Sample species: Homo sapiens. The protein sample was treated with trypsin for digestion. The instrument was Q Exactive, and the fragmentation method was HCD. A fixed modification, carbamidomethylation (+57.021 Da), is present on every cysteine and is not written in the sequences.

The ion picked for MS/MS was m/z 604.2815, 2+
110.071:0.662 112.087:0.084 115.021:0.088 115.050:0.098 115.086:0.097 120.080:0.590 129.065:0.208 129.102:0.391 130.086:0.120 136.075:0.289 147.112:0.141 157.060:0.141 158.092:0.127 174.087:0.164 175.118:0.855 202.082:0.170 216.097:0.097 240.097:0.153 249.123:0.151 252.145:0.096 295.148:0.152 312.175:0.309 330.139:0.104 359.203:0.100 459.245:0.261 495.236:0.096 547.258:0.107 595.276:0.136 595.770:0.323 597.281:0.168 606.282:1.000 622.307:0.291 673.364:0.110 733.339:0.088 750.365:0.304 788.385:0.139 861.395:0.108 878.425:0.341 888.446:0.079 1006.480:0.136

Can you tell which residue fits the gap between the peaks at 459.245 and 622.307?
The gap amounts to 163.062; the matching residue is tyrosine (Y) at residue mass 163.063.

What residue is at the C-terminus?
R, arginine.

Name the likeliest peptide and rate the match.
NSQQQYFHR
Confidence: very strong, 99%

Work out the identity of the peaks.
imm(H)	110.071
imm(R-NH3)	112.087
imm(F)	120.080
imm(Y)	136.075
y1-NH3	158.092
a2	174.087
y1	175.118
b2	202.082
internal SQ	216.097
y2-NH3	295.148
y2	312.175
b3	330.139
y3	459.245
y7-NH3++	495.236
y8++	547.258
precursor-H2O++	595.276
precursor-NH3++	595.770
y4	622.307
y5-NH3	733.339
y5	750.365
y6-NH3	861.395
y6	878.425
y7	1006.480

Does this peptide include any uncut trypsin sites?
No, none.

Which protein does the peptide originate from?
Nuclear factor related to kappa-B-binding protein (NFRKB, Q6P4R8), residues 137 to 145.

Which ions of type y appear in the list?
y1, y2, y3, y4, y5, y6, y7 and y8.

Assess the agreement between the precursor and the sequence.
That is an error of -3.8 ppm, since the calculated m/z is 604.2838.